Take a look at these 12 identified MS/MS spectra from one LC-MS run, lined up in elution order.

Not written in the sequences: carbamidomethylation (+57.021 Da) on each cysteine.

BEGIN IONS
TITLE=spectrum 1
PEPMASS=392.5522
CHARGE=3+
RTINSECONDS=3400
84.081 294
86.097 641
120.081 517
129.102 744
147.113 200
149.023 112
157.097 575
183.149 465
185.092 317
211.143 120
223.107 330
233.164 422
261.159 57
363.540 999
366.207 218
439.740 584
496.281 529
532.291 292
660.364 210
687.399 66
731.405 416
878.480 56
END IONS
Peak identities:
K-NH3 immonium 84.081
L/I immonium 86.097
F immonium 120.081
y1-H2O 129.102
y1 147.113
a2 157.097
int. PL-CO 183.149
b2 185.092
int. PL 211.143
int. LF-CO 233.164
int. LF 261.159
y10^3+ 363.540
y7^2+ 366.207
y8^2+ 439.740
y9^2+ 496.281
y6 660.364
y7 731.405
y8 878.480
Top hit: SPLFAGAKQEK (confident)
Modifications: none
Cleavages seen: 6 of 10

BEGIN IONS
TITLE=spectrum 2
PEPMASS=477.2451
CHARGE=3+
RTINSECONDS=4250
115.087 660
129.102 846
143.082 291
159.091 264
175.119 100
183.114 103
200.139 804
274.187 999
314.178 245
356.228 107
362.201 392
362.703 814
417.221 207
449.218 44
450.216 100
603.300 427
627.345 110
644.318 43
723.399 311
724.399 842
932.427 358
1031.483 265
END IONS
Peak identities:
a2 115.087
b2 143.082
W immonium 159.091
y1 175.119
b7^2+ 314.178
int. GAKV 356.228
y3 417.221
y4 603.300
b7 627.345
y11^2+ 644.318
y7 932.427
y8 1031.483
Top hit: AAGAKVEAEWNQR (confident)
Modifications: none
Cleavages seen: 7 of 12

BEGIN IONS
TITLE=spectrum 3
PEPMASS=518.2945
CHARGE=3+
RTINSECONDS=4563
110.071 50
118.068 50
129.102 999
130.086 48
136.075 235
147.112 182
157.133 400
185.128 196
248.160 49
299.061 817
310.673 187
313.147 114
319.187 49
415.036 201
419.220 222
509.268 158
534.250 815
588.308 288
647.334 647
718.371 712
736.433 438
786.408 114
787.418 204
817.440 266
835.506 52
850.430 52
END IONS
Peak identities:
y1-H2O 129.102
y1-NH3 130.086
y1 147.112
int. AI-CO 157.133
int. AI 185.128
b6-NH3^2+ 310.673
int. PNT 313.147
b6^2+ 319.187
y4 419.220
int. PNTPV 509.268
y5 534.250
y6 647.334
y7 718.371
b7 736.433
y8 817.440
b8 835.506
Top hit: VKPNTPVVAIDTNGK (confident)
Modifications: none
Cleavages seen: 7 of 14

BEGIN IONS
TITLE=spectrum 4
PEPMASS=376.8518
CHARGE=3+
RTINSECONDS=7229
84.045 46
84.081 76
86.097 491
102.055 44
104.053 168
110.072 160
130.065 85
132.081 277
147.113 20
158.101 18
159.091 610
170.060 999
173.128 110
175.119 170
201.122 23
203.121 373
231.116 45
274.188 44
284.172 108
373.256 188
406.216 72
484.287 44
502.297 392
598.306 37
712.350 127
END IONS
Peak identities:
Q-NH3 immonium 84.045
K-NH3 immonium 84.081
M immonium 104.053
H immonium 110.072
y1 147.113
W immonium 159.091
y2 284.172
y6^2+ 406.216
y4 598.306
y5 712.350
Top hit: WMVNWQHK (confident)
Modifications: none
Cleavages seen: 5 of 7

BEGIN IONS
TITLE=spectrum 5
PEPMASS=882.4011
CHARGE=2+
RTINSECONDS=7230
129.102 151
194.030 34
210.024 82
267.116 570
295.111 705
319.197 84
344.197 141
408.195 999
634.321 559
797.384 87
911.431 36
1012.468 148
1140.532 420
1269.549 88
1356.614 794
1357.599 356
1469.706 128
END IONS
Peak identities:
y1-H2O 129.102
a2 267.116
b2 295.111
y3 319.197
b3-CH4SO 344.197
b3 408.195
y6 634.321
y7 797.384
y8 911.431
y9 1012.468
y11 1140.532
y13 1356.614
Top hit: M[Oxidation]FISEGATNYPSMTAK (confident)
Modifications: oxidation on M1
Cleavages seen: 8 of 15

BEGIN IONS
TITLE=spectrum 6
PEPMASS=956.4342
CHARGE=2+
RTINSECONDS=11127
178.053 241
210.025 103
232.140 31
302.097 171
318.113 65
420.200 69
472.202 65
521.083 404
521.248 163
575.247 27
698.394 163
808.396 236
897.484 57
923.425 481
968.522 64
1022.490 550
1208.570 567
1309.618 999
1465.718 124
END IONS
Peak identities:
y2 232.140
int. DEG 302.097
b3 318.113
y4 420.200
y5 521.248
y8 808.396
y9 923.425
y10 1022.490
y11 1208.570
y12 1309.618
y14 1465.718
Top hit: AMDEGVTWVDSTVTGMGR (confident)
Modifications: none
Cleavages seen: 10 of 17

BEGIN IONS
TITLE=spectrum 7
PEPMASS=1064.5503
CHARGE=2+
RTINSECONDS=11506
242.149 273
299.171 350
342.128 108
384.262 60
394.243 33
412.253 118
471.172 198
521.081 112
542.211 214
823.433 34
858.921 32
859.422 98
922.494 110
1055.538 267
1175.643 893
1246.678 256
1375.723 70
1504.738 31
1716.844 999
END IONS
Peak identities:
b2 242.149
b3 299.171
int. PDE 342.128
a4 384.262
b4-H2O 394.243
b4 412.253
int. PDEE 471.172
int. PDEEA 542.211
y7 823.433
y16^2+ 858.921
y8 922.494
p-H2O^2+ 1055.538
y11 1175.643
y12 1246.678
y13 1375.723
y14 1504.738
y16 1716.844
Top hit: QLGLPDEEAPGVVAATEYIR (fairly confident)
Modifications: none
Cleavages seen: 9 of 19

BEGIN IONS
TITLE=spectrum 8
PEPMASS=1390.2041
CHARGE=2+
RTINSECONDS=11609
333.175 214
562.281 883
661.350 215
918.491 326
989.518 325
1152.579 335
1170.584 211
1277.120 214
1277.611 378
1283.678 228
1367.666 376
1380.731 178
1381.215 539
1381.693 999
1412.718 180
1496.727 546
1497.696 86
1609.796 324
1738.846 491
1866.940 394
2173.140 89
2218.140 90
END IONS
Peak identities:
y3 333.175
y5 562.281
y6 661.350
y9 918.491
y10 989.518
y11 1152.579
b11 1170.584
y24^2+ 1277.120
y24^2+ M+1 1277.611
b12 1283.678
y13 1367.666
p-H2O^2+ 1381.215
p-NH3^2+ 1381.693
b13 1412.718
y14 1496.727
y15 1609.796
y16 1738.846
y17 1866.940
b21 2218.140
Top hit: IIGNATDEVKEIESQYASGLVTQGEK (fairly confident)
Modifications: none
Cleavages seen: 12 of 25

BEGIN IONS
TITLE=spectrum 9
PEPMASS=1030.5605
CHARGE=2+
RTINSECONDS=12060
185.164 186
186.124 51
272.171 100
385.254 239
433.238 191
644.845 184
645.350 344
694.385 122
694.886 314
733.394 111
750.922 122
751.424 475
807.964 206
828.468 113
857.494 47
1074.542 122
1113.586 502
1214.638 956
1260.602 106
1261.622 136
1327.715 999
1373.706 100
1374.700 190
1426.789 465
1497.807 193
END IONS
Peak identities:
y2 272.171
y3 385.254
b8 733.394
y10 1113.586
y11 1214.638
y12 1327.715
y13 1426.789
y14 1497.807
Top hit: IGFGSTAVITGDITQVDLPR (fairly confident)
Modifications: none
Cleavages seen: 7 of 19

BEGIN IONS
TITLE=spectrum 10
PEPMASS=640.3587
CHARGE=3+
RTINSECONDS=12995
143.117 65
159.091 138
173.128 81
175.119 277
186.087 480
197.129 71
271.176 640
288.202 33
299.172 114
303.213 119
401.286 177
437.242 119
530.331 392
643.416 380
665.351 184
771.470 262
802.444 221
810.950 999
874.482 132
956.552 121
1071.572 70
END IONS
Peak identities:
y1 175.119
b3 186.087
y2-NH3 271.176
y2 288.202
b4 299.172
y3 401.286
int. PPLE 437.242
y4 530.331
y5 643.416
int. PPLELD 665.351
y6 771.470
y14-NH3^2+ 802.444
y14^2+ 810.950
y8 956.552
y9 1071.572
Top hit: GAGLPPLELDGQQLELLR (confident)
Modifications: none
Cleavages seen: 10 of 17

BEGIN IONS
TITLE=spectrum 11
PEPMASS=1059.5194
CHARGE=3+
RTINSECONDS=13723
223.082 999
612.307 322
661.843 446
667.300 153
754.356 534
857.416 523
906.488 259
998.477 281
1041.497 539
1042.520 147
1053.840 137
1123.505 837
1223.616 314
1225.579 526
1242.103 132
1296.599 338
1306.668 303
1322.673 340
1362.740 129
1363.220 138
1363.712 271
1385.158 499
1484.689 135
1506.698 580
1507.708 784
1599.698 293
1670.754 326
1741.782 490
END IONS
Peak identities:
b12^2+ 612.307
b13^2+ 661.843
y5 667.300
b9 906.488
p-NH3^3+ 1053.840
b12 1223.616
y10 1225.579
y23^2+ 1242.103
y11 1296.599
b13 1322.673
y13 1484.689
y14 1599.698
y15 1670.754
y16 1741.782
Top hit: LASHGLDLVDAMVIAADSTASDEKVAEYER (fairly confident)
Modifications: none
Cleavages seen: 11 of 29

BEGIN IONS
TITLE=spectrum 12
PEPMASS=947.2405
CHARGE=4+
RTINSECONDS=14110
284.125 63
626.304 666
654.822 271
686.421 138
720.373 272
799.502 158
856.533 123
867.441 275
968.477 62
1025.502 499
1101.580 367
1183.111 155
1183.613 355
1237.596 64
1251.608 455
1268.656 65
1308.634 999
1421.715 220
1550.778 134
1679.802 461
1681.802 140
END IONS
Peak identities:
int. GPE 284.125
y12^2+ 626.304
b11^2+ 654.822
int. PLKIAY 686.421
y7 720.373
y8 867.441
y9 968.477
y10 1025.502
b19^2+ 1101.580
b20^2+ 1183.111
b20^2+ M+1 1183.613
b10 1237.596
y12 1251.608
b11 1308.634
b12 1421.715
b13 1550.778
b14 1679.802
Top hit: LFREIMSSCLALEEPLKIAYLGPEGTFTQAAAMK (fairly confident)
Modifications: only the fixed ones
Cleavages seen: 12 of 33

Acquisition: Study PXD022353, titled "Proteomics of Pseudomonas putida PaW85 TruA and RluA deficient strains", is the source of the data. This sample is of Pseudomonas putida KT2440 origin. Recorded for this sample: strain: PaW85 (KT2440 isogenic); material: whole cells; genotype: wild type; medium: M9 glucose + casamino acids; time: mid-log phase. Proteins were proteolysed with trypsin. Instrument | LTQ Orbitrap XL.